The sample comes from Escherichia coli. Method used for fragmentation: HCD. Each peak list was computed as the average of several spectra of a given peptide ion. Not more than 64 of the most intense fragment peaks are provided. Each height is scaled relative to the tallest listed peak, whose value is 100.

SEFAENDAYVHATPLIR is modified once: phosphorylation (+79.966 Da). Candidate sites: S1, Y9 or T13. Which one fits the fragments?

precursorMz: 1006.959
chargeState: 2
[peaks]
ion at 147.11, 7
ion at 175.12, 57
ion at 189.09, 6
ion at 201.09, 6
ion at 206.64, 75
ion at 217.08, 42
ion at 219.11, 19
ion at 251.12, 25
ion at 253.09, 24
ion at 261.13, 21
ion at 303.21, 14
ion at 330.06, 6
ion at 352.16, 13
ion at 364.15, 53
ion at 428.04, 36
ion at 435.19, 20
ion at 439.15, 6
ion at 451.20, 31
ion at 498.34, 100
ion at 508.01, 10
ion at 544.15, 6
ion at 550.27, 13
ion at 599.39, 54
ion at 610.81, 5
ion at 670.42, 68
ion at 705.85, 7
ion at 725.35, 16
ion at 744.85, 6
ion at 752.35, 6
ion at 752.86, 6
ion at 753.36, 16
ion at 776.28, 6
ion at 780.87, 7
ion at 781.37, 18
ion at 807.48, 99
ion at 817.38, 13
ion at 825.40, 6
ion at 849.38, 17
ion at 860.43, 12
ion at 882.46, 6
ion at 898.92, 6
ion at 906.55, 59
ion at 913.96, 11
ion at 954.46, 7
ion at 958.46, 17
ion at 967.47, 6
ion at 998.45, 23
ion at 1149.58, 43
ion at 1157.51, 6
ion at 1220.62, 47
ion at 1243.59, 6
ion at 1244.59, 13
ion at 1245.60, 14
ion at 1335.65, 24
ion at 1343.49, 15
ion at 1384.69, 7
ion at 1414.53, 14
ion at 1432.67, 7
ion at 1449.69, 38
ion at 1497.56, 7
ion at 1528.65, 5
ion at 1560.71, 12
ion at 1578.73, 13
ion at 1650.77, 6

The modification is placed on Y9, which gives SEFAENDAY[Phospho]VHATPLIR. y6 at 670.42, y7 at 807.48 and y8 at 906.55 can be explained by Y9 but not by T13. b3 at 364.15, y9 at 1149.58 and y10 at 1220.62 can be explained by Y9 but not by S1.

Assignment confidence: 99%
Assignments: 175.12 -> y1, 498.34 -> y4, 599.39 -> y5, 670.42 -> y6, 807.48 -> y7, 906.55 -> y8, 1149.58 -> y9, 1220.62 -> y10, 610.81 -> y10++, 1335.65 -> y11, 1449.69 -> y12, 725.35 -> y12++, 1578.73 -> y13, 898.92 -> y15++, 217.08 -> b2, 364.15 -> b3, 435.19 -> b4, 1343.49 -> b11, 1414.53 -> b12, 1432.67 -> y12-NH3, 1560.71 -> y13-H2O, 780.87 -> y13-H2O++, 776.28 -> b7-NH3, 1497.56 -> b13-H2O, 189.09 -> a2, 998.45 -> precursor-NH3++, 201.09 -> internal-AE, 219.11 -> internal-FA, 544.15 -> internal-NDAY[Phospho]